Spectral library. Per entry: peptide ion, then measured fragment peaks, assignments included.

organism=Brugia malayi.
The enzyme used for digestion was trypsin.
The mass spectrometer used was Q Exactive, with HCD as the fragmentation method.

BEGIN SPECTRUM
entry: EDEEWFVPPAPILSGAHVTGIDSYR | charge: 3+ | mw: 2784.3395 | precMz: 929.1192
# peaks
mz=925.990 int=100.0 y18++
mz=159.091 int=18.8 imm W
mz=266.149 int=15.7 internal-PPA
mz=183.149 int=15.4 internal-PI-CO
mz=425.214 int=14.0 y3
mz=120.081 int=13.7 imm F
mz=110.071 int=12.9 imm H
mz=272.175 int=11.0
mz=300.170 int=10.6
mz=1131.572 int=10.5
mz=975.524 int=10.3 y19++
mz=169.097 int=9.8 internal-PA
mz=241.081 int=9.3 internal-EE-H2O
mz=195.112 int=8.7 internal-PP
mz=245.076 int=8.2 b2
mz=211.144 int=8.1 internal-PI
mz=935.377 int=8.1 b7
mz=259.092 int=7.9 internal-EE
mz=836.309 int=7.1 b6
mz=130.065 int=6.9
mz=374.119 int=6.9 b3
mz=175.119 int=6.8 y1
mz=356.108 int=6.7 b3-H2O
mz=877.463 int=6.7 y17++
mz=793.420 int=6.5 y15++
mz=136.076 int=6.4 imm Y
mz=227.066 int=6.1 b2-H2O
mz=811.392 int=5.9 y7
mz=1049.059 int=5.8 y20++
mz=126.055 int=5.8
mz=1262.601 int=5.4 y12
mz=141.102 int=5.3 internal-PA-CO
mz=102.055 int=5.0 a1
mz=413.254 int=5.0
mz=689.242 int=4.9 b5
mz=199.071 int=4.9
mz=1585.826 int=4.7 y15
mz=187.086 int=4.5
mz=306.160 int=4.5
mz=1047.522 int=4.4 y9
mz=255.148 int=4.4
mz=1332.646 int=4.4
mz=240.134 int=4.0
mz=132.081 int=4.0
mz=671.230 int=3.9 b5-H2O
mz=298.118 int=3.8 internal-EW-H2O
mz=910.465 int=3.8 y8
mz=1375.698 int=3.8 y13
mz=316.129 int=3.7 internal-EW
mz=436.185 int=3.6
mz=217.081 int=3.5 a2
mz=102.889 int=3.5
mz=167.118 int=3.4 internal-PP-CO
mz=448.291 int=3.4
mz=102.945 int=3.3
mz=1175.573 int=3.3 y11
mz=485.149 int=3.3 b4-H2O
mz=181.060 int=3.3
mz=201.123 int=3.2 internal-LS
mz=476.285 int=3.1 internal-PPAPI
mz=503.163 int=3.1 b4
mz=363.202 int=3.1 internal-PPAP
mz=1142.599 int=3.0
mz=549.271 int=3.0
END SPECTRUM
Certainty: high

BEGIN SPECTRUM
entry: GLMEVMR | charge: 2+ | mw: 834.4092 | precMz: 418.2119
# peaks
mz=143.117 int=100.0 a2
mz=665.308 int=84.1 y5
mz=534.268 int=67.3 y4
mz=104.053 int=56.2 imm M
mz=175.118 int=44.0 y1
mz=405.226 int=36.8 y3
mz=261.089 int=25.7 internal-ME
mz=233.094 int=18.1 internal-ME-CO
mz=158.092 int=17.8 y1-NH3
mz=289.131 int=17.5 y2-NH3
mz=171.112 int=16.8 b2
mz=201.122 int=14.8 internal-EV-CO
mz=174.069 int=12.8
mz=120.080 int=11.9
mz=306.157 int=11.5 y2
mz=188.073 int=10.4
mz=516.258 int=8.2 y4-H2O
mz=110.071 int=8.1
mz=116.070 int=7.6
mz=203.120 int=7.0 internal-VM-CO
mz=333.158 int=7.0 y5++
mz=183.112 int=6.9
mz=360.158 int=6.7 internal-MEV
mz=136.075 int=6.7
mz=169.133 int=6.7
mz=461.711 int=6.0
mz=155.117 int=5.8
mz=112.087 int=5.5 imm R-NH3
mz=229.117 int=5.5 internal-EV
mz=115.086 int=5.2
mz=231.115 int=4.9 internal-VM
mz=428.260 int=4.3
mz=129.102 int=3.9
mz=246.126 int=3.6
mz=343.207 int=3.5
mz=345.838 int=3.4
mz=130.097 int=3.2
mz=302.152 int=3.2 b3
mz=257.130 int=3.1
mz=147.112 int=2.8
mz=130.086 int=2.7
mz=217.135 int=2.6
mz=159.091 int=2.6
mz=360.513 int=2.6
mz=388.199 int=2.5 y3-NH3
mz=189.086 int=2.5
mz=544.252 int=2.5
mz=648.283 int=2.3 y5-NH3
mz=309.156 int=2.3
mz=219.148 int=2.1
mz=101.071 int=2.0
mz=138.091 int=1.9
mz=156.101 int=1.9
mz=113.071 int=1.9
mz=452.704 int=1.8
mz=211.107 int=1.8 internal-EV-H2O
mz=586.364 int=1.8
mz=647.296 int=1.7 y5-H2O
mz=197.128 int=1.7
mz=155.081 int=1.7
mz=170.062 int=1.7
mz=271.121 int=1.7
mz=141.101 int=1.7
mz=102.055 int=1.7 imm E
END SPECTRUM
Certainty: high

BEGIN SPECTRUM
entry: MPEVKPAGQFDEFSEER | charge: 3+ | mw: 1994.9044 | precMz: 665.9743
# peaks
mz=120.080 int=100.0 imm F
mz=129.102 int=86.7
mz=227.102 int=78.5 internal-PE
mz=104.053 int=71.5 imm M
mz=175.118 int=49.9 y1
mz=199.107 int=47.0 internal-PE-CO
mz=622.293 int=46.8 y16+++
mz=932.936 int=43.3 y16++
mz=304.160 int=41.0 y2
mz=110.071 int=40.2
mz=796.344 int=37.5 y6
mz=520.234 int=36.2 y4
mz=911.370 int=36.1 y7
mz=127.086 int=33.7
mz=1411.607 int=25.8 y12
mz=326.168 int=23.0 internal-PEV
mz=141.102 int=22.7 internal-PA-CO
mz=358.142 int=20.6 b3
mz=884.409 int=20.4 y15++
mz=169.096 int=19.1 internal-PA
mz=223.154 int=18.9
mz=1058.440 int=18.0 y8
mz=136.075 int=17.4
mz=158.092 int=17.3 y1-NH3
mz=1047.555 int=16.2
mz=354.175 int=15.9 internal-PAGQ
mz=226.118 int=15.8 internal-PAG
mz=181.096 int=14.8
mz=102.055 int=14.7 imm E
mz=228.170 int=14.7 internal-VK
mz=391.232 int=14.5
mz=116.070 int=12.8
mz=245.076 int=12.8 internal-DE
mz=147.112 int=12.5
mz=706.308 int=12.3 y12++
mz=201.123 int=11.9
mz=217.081 int=11.7 internal-SE
mz=770.856 int=10.5 y13++ 13C
mz=347.181 int=10.4
mz=231.112 int=10.3
mz=217.133 int=10.3
mz=251.149 int=10.3
mz=243.144 int=10.0
mz=101.071 int=9.9 imm Q
mz=258.125 int=9.7
mz=778.331 int=9.7 y6-H2O
mz=183.148 int=9.4
mz=770.354 int=9.4 y13++
mz=115.086 int=9.0
mz=535.268 int=8.9
mz=213.086 int=8.9
mz=235.107 int=8.9 internal-FS
mz=186.086 int=8.6 internal-GQ
mz=130.086 int=8.5
mz=201.105 int=7.9 a2
mz=229.099 int=7.8 b2
mz=819.891 int=7.7 y14++
mz=217.096 int=7.3 internal-FS-H2O
mz=660.630 int=7.3
mz=129.066 int=7.0 internal-AG
mz=287.134 int=6.8 y2-NH3
mz=263.101 int=6.8 internal-FD
mz=200.138 int=6.5
mz=454.264 int=6.4 internal-PEVK
END SPECTRUM
Certainty: high

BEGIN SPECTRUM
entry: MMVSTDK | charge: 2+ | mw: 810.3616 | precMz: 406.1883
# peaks
mz=187.089 int=100.0
mz=549.286 int=98.4 y5
mz=104.053 int=93.2 imm M
mz=129.102 int=78.6 y1-H2O
mz=235.092 int=70.5 a2
mz=680.326 int=63.3 y6
mz=450.218 int=54.5 y4
mz=142.068 int=53.2
mz=147.112 int=48.8 y1
mz=262.139 int=48.8 y2
mz=130.086 int=36.6 y1-NH3
mz=363.186 int=32.1 y3
mz=263.087 int=28.5 b2
mz=203.121 int=27.0
mz=153.138 int=21.5
mz=190.071 int=20.2
mz=226.118 int=17.0
mz=110.071 int=15.2
mz=136.075 int=15.2
mz=158.099 int=15.2
mz=171.076 int=13.2 internal-ST-H2O
mz=209.128 int=12.7
mz=209.092 int=12.4
mz=187.107 int=11.5 internal-VS
mz=175.118 int=10.4
mz=120.081 int=10.3
mz=230.113 int=10.3
mz=181.133 int=9.8
mz=602.342 int=9.4
mz=244.128 int=9.3 y2-H2O
mz=569.401 int=8.9
mz=116.071 int=8.8
mz=197.128 int=8.7
mz=397.169 int=8.6
mz=139.086 int=7.9
mz=258.144 int=7.9
mz=169.133 int=7.8
mz=713.410 int=7.6
mz=286.103 int=7.5 internal-STD-H2O
mz=159.112 int=7.2 internal-VS-CO
mz=245.112 int=7.2 y2-NH3
mz=141.102 int=7.0
mz=382.185 int=6.7
mz=102.055 int=6.7
mz=158.092 int=6.1
mz=152.070 int=5.9
mz=189.086 int=5.8 internal-ST
mz=345.176 int=5.7 y3-H2O
mz=403.182 int=5.7 internal-VSTD
mz=601.339 int=5.7
mz=432.207 int=5.7 y4-H2O
mz=115.086 int=5.5
mz=143.081 int=5.5
mz=199.071 int=5.4
mz=133.061 int=5.2
mz=213.086 int=5.1
mz=101.071 int=4.8
mz=531.275 int=4.7 y5-H2O
mz=129.065 int=4.6
mz=304.113 int=4.5 internal-STD
mz=127.087 int=4.3
mz=173.055 int=4.2
mz=226.154 int=4.2
mz=128.071 int=4.0
END SPECTRUM
Certainty: high

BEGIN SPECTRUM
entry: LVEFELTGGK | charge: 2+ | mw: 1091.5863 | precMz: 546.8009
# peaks
mz=185.164 int=100.0 a2
mz=120.081 int=74.9 imm F
mz=880.439 int=53.7 y8
mz=129.102 int=46.8 y1-H2O
mz=262.139 int=41.5
mz=147.113 int=41.2 y1
mz=866.442 int=38.3
mz=409.207 int=37.2
mz=522.291 int=34.2
mz=228.134 int=32.5
mz=130.086 int=32.2 y1-NH3
mz=213.159 int=31.8 b2
mz=362.202 int=30.8 y4
mz=261.155 int=28.4 y3
mz=183.113 int=27.8
mz=621.359 int=23.9
mz=249.123 int=23.5
mz=231.113 int=23.5
mz=136.075 int=22.1
mz=229.093 int=20.6
mz=980.487 int=20.6
mz=211.107 int=19.8
mz=752.399 int=19.2
mz=345.158 int=18.8
mz=102.055 int=17.7 imm E
mz=751.397 int=16.3 y7
mz=277.117 int=16.2
mz=246.090 int=13.3
mz=204.134 int=12.7 y2
mz=342.176 int=12.4
mz=475.286 int=12.3 y5
mz=360.133 int=12.0
mz=325.150 int=11.7
mz=259.107 int=11.5
mz=104.053 int=11.2
mz=170.092 int=11.0
mz=218.095 int=10.5
mz=233.164 int=10.5
mz=201.123 int=10.1
mz=226.118 int=9.7
mz=215.139 int=9.5
mz=141.102 int=9.1
mz=604.329 int=8.9 y6
mz=343.106 int=8.9
mz=110.071 int=8.7
mz=212.066 int=8.6
mz=203.121 int=7.8
mz=229.118 int=7.6
mz=862.430 int=7.4 y8-H2O
mz=979.510 int=7.3 y9
mz=244.128 int=7.3 y3-NH3
mz=159.091 int=7.1
mz=388.149 int=7.0
mz=963.459 int=6.6
mz=326.079 int=6.5
mz=138.091 int=6.5
mz=363.165 int=6.4
mz=200.139 int=6.3
mz=197.128 int=6.2
mz=184.071 int=5.5
mz=175.119 int=5.4
mz=155.118 int=5.3
mz=376.186 int=5.3 internal-VEF
mz=191.117 int=5.2
END SPECTRUM
Certainty: high